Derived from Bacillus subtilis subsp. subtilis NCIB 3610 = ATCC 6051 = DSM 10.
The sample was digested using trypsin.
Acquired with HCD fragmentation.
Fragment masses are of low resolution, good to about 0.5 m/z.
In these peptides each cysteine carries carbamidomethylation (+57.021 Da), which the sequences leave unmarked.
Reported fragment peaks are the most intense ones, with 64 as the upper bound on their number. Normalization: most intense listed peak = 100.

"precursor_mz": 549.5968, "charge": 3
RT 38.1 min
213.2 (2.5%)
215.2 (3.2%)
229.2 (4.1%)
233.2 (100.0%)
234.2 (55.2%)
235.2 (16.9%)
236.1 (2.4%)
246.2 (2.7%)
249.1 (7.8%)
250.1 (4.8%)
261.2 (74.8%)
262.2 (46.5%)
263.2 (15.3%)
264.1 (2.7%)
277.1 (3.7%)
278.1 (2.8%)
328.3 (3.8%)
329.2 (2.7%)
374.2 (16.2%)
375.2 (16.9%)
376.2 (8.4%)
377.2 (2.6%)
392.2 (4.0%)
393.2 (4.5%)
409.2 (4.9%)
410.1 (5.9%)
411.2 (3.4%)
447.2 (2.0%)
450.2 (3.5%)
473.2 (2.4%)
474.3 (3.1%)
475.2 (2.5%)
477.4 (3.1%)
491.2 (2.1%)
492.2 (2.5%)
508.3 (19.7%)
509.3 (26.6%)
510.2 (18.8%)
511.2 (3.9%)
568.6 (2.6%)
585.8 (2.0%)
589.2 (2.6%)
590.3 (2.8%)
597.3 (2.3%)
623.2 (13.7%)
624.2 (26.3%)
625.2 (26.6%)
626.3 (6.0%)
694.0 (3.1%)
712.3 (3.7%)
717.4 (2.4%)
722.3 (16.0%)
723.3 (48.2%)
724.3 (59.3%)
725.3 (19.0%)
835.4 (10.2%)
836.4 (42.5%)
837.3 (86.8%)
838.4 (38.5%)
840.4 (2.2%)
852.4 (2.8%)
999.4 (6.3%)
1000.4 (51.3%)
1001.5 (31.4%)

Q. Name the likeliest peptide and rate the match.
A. M(ox)ISETEEVDFFKR
How sure: very likely

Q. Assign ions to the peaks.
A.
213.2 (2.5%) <unassigned>
215.2 (3.2%) <unassigned>
229.2 (4.1%) <unassigned>
233.2 (100.0%) <a2>
234.2 (55.2%) <unassigned>
235.2 (16.9%) <unassigned>
236.1 (2.4%) <unassigned>
246.2 (2.7%) <unassigned>
249.1 (7.8%) <unassigned>
250.1 (4.8%) <unassigned>
261.2 (74.8%) <b2>
262.2 (46.5%) <unassigned>
263.2 (15.3%) <unassigned>
264.1 (2.7%) <unassigned>
277.1 (3.7%) <unassigned>
278.1 (2.8%) <unassigned>
328.3 (3.8%) <unassigned>
329.2 (2.7%) <unassigned>
374.2 (16.2%) <unassigned>
375.2 (16.9%) <unassigned>
376.2 (8.4%) <unassigned>
377.2 (2.6%) <unassigned>
392.2 (4.0%) <unassigned>
393.2 (4.5%) <unassigned>
409.2 (4.9%) <unassigned>
410.1 (5.9%) <unassigned>
411.2 (3.4%) <unassigned>
447.2 (2.0%) <unassigned>
450.2 (3.5%) <y3>
473.2 (2.4%) <unassigned>
474.3 (3.1%) <unassigned>
475.2 (2.5%) <unassigned>
477.4 (3.1%) <unassigned>
491.2 (2.1%) <unassigned>
492.2 (2.5%) <unassigned>
508.3 (19.7%) <unassigned>
509.3 (26.6%) <unassigned>
510.2 (18.8%) <unassigned>
511.2 (3.9%) <unassigned>
568.6 (2.6%) <unassigned>
585.8 (2.0%) <y9++>
589.2 (2.6%) <unassigned>
590.3 (2.8%) <unassigned>
597.3 (2.3%) <y4>
623.2 (13.7%) <unassigned>
624.2 (26.3%) <unassigned>
625.2 (26.6%) <unassigned>
626.3 (6.0%) <unassigned>
694.0 (3.1%) <y11++>
712.3 (3.7%) <y5>
717.4 (2.4%) <unassigned>
722.3 (16.0%) <unassigned>
723.3 (48.2%) <unassigned>
724.3 (59.3%) <unassigned>
725.3 (19.0%) <unassigned>
835.4 (10.2%) <unassigned>
836.4 (42.5%) <b7>
837.3 (86.8%) <unassigned>
838.4 (38.5%) <unassigned>
840.4 (2.2%) <unassigned>
852.4 (2.8%) <unassigned>
999.4 (6.3%) <unassigned>
1000.4 (51.3%) <unassigned>
1001.5 (31.4%) <unassigned>

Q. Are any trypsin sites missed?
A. 1: after K12.

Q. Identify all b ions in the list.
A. b2 and b7.

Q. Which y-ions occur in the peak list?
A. y3, y4, y5, y9 and y11.